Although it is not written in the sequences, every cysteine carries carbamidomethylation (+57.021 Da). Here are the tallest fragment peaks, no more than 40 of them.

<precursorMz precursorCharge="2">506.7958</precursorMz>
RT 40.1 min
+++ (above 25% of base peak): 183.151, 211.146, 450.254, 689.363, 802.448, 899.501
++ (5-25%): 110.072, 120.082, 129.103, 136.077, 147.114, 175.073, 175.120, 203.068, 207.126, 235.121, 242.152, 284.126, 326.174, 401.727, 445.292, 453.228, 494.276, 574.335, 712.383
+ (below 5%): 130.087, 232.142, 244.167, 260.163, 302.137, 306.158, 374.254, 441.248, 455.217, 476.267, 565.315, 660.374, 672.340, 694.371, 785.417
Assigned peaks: 175.120 y1 +R; 374.254 y3 +AK; 445.292 y4 +A; 574.335 y5 +E; 689.363 y6 +D; 802.448 y7 +L; 401.727 y7^2+; 899.501 y8 +P; 450.254 y8^2+; 211.146 b2 +LP; 672.340 y6-17; 785.417 y7-17; 441.248 y8-18^2+; 183.151 a2; 326.174 internal-PLD; 455.217 internal-PLDE
Ranked matches:
  LPLDEAAKR - 0.99
Modifications: none
Chemical formula: C44H77N13O14
Theoretical neutral mass: 1011.5713 Da
Bonds covered: 7 of 8
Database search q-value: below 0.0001

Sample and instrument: The origin of the sample is Bombyx mori. Sample conditions: material: whole animal; time: egg, freshly laid (white); stage: egg. Protein cleavage by trypsin. MS2 spectra: HCD, acquired on Orbitrap Exploris 480.